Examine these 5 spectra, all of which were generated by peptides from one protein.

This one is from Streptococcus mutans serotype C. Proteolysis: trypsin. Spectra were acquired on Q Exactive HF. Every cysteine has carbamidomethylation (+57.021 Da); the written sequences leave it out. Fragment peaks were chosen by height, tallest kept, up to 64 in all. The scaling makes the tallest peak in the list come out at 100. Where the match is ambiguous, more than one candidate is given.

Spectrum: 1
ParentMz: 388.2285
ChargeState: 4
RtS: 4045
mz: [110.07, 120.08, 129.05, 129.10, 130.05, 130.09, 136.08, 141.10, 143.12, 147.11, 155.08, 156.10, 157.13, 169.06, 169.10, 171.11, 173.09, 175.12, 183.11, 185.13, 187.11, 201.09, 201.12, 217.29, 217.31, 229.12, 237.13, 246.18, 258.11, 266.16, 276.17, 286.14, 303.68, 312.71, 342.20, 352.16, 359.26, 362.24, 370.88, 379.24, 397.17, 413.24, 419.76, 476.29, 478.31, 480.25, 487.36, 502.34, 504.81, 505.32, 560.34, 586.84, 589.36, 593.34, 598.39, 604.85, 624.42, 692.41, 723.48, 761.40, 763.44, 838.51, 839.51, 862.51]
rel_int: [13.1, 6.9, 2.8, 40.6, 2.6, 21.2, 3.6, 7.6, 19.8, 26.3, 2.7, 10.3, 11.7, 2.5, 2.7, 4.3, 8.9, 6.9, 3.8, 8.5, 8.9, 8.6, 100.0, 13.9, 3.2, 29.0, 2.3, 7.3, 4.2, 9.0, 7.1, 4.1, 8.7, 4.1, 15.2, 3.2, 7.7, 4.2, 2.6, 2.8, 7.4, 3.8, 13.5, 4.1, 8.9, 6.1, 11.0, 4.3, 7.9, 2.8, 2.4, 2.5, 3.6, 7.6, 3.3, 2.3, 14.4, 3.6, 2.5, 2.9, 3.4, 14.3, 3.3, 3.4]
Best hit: DIIAEGLDVHKLVK, very strong, 99%
Fragment ions:
* 201.12 = a2+
* 129.10 = y1-H2O+
* 229.12 = b2+
* 147.11 = y1+
* 130.09 = y1-NH3+
* 143.12 = int GL-CO
* 342.20 = b3+
* 624.42 = y5+
* 838.51 = y7+
* 419.76 = y7++
* 110.07 = immonium H
* 157.13 = int IA-CO
* 487.36 = y4+
* 266.16 = int HK
* 173.09 = int AE-CO
* 478.31 = int VHKL
* 201.09 = int AE
* 185.13 = int IA
* 504.81 = y9++
* 359.26 = y3+
* 246.18 = y2+
* 171.11 = int GL
* 258.11 = int AEG
* 362.24 = y6++
* 312.71 = y5++
* 286.14 = int GLD
* 413.24 = b4+
* 352.16 = int DVH
* 379.24 = int HKL
* 723.48 = y6+
* 560.34 = y10-H2O++
* 604.85 = y11++
* 237.13 = int VH

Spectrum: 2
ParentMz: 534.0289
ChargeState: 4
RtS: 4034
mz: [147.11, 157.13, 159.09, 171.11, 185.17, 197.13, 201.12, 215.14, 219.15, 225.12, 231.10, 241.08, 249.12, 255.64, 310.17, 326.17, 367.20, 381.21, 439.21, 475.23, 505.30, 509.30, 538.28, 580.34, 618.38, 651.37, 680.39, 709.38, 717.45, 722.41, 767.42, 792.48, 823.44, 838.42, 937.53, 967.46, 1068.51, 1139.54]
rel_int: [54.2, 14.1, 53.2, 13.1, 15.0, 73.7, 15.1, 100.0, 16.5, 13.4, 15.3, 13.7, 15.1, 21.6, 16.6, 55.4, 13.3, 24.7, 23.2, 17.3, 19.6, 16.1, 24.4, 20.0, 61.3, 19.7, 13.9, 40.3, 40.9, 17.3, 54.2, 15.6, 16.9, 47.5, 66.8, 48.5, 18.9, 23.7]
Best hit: EITPGHFVLATEEEAKAYK, very strong, 99%
Fragment ions:
* 215.14 = a2+
* 326.17 = b3-H2O+
* 147.11 = y1+
* 967.46 = y8+
* 838.42 = y7+
* 709.38 = y6+
* 381.21 = y3+
* 1139.54 = y10+
* 580.34 = y5+
* 1068.51 = y9+
* 475.23 = y8-H2O++
* 310.17 = y2+
* 509.30 = y4+
* 231.10 = int TE
* 225.12 = b2-H2O+
Likely interfering peptide: MGISTVLGYK, 2+, precursor 534.79. Ions: y3+ 367.20, y6+ 680.39, y7+ 767.42, y9+ 937.53

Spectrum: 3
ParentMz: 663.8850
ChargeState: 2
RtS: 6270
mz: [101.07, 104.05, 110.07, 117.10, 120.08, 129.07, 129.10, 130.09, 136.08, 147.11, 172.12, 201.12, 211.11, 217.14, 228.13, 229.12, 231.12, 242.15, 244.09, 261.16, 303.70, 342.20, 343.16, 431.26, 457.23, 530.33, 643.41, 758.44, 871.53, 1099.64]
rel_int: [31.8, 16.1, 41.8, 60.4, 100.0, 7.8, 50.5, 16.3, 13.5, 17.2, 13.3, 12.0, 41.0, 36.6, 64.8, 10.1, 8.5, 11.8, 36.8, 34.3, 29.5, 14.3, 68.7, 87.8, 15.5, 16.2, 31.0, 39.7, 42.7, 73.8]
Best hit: VQDLLDLVGLNK, very strong, 99%
Fragment ions:
* 431.26 = y4+
* 1099.64 = y10+
* 343.16 = b3+
* 228.13 = b2+
* 129.10 = y1-H2O+
* 871.53 = y8+
* 211.11 = b2-NH3+
* 758.44 = y7+
* 244.09 = int QD
* 261.16 = y2+
* 101.07 = immonium Q
* 643.41 = y6+
* 147.11 = y1+
* 130.09 = y1-NH3+
* 530.33 = y5+
* 342.20 = int DLL
* 201.12 = int DL-CO
* 229.12 = int DL

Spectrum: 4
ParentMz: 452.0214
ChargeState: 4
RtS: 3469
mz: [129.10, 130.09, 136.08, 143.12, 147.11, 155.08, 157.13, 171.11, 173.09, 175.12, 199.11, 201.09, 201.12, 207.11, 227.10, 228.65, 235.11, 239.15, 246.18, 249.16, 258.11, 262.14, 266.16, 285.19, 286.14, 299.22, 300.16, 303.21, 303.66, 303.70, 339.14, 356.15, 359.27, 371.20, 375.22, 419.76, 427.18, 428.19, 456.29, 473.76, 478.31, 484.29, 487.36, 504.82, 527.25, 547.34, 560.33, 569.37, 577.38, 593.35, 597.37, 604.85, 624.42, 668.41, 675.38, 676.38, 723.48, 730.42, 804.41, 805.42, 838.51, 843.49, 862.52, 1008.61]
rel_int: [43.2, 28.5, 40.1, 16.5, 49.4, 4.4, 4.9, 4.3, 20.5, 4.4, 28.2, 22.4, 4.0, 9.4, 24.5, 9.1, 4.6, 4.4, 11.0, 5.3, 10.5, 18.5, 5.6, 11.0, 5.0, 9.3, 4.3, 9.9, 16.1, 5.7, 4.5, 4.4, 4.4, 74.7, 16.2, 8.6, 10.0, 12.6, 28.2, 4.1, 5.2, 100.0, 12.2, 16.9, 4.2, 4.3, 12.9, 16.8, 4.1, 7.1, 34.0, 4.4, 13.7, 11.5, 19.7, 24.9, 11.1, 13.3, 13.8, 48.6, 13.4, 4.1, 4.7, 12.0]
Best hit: VRDIIAEGLDVHKLVK, very strong, 99%
Fragment ions:
* 484.29 = b4+
* 371.20 = b3+
* 147.11 = y1+
* 129.10 = y1-H2O+
* 597.37 = b5+
* 130.09 = y1-NH3+
* 456.29 = a4+
* 201.09 = int AE
* 173.09 = int AE-CO
* 504.82 = y9++
* 143.12 = int GL-CO
* 624.42 = y5+
* 838.51 = y7+
* 560.33 = y10-H2O++
* 487.36 = y4+
* 1008.61 = y9+
* 668.41 = b6+
* 723.48 = y6+
* 246.18 = y2+
* 258.11 = int AEG
* 419.76 = y7++
* 266.16 = int HK
* 478.31 = int VHKL
* 286.14 = int GLD
* 604.85 = y11++
* 239.15 = b2-NH3+
* 359.27 = y3+
* 171.11 = int GL
* 300.16 = int EGL

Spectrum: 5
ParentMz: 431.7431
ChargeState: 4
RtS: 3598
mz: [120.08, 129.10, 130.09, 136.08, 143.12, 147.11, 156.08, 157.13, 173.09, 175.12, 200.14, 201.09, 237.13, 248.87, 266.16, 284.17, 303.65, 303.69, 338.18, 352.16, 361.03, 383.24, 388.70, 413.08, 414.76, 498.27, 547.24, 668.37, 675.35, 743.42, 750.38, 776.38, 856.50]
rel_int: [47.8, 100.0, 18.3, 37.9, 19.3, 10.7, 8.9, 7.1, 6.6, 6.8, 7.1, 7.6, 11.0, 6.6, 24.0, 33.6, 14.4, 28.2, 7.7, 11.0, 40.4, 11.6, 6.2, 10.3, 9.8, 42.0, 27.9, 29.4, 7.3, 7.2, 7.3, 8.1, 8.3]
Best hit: MKVRDIIAEGLDVHK, very strong, 99%
Fragment ions:
* 129.10 = y1-H2O+
* 498.27 = y4+
* 284.17 = y2+
* 668.37 = y6+
* 266.16 = y2-H2O+
* 130.09 = y1-NH3+
* 383.24 = y3+
* 352.16 = int DVH
* 147.11 = y1+
* 856.50 = b7+
* 743.42 = b6+

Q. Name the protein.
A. Oligopeptide transport ATP-binding protein OppF (oppF, P72479).

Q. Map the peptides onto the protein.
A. MKVRDIIAEGLDVHK (107-121), VRDIIAEGLDVHKLVK (109-124), DIIAEGLDVHKLVK (111-124), VQDLLDLVGLNK (133-144), EITPGHFVLATEEEAKAYK (288-306).

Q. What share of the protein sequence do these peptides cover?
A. That is 49 of 308 residues, so 16%.